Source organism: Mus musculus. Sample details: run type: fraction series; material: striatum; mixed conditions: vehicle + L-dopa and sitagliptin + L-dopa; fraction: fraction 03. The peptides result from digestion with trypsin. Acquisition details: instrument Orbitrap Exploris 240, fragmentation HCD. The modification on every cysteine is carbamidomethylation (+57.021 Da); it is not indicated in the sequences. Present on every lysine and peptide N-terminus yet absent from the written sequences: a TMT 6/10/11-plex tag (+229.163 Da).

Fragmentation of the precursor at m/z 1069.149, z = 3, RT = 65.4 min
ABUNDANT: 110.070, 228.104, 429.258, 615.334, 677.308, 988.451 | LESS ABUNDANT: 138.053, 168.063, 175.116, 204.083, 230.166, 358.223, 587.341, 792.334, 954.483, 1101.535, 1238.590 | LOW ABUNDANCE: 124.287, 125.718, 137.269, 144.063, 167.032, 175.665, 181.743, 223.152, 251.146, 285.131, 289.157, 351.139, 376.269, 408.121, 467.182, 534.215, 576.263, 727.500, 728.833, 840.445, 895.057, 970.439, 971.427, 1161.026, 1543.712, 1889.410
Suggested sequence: QAWPQNSSSCGTEGTFHLPVDTGTENR (99%)
Modified residues: only the fixed ones
Formula: C132[13C]4H206N39[15N]O48S
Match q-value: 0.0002
Organism: Mus musculus
Order not shown by the fragments: P4-Q5, S7-E13, G14-F16, P19-V20, G23-E25
Annotated peaks: 988.451: y9; 615.334: b3; 677.308: y6; 110.070: H immonium; 429.258: b2; 587.341: a3; 358.223: b1; 1101.535: y10; 175.116: y1; 1238.590: y11; 954.483: b6; 230.166: tag ion; 792.334: y7; 223.152: internal-HL-CO; 970.439: y9-H2O; 251.146: internal-HL; 840.445: b5; 576.263: y5; 289.157: y2; 971.427: y9-NH3; 285.131: internal-FH; 1543.712: y14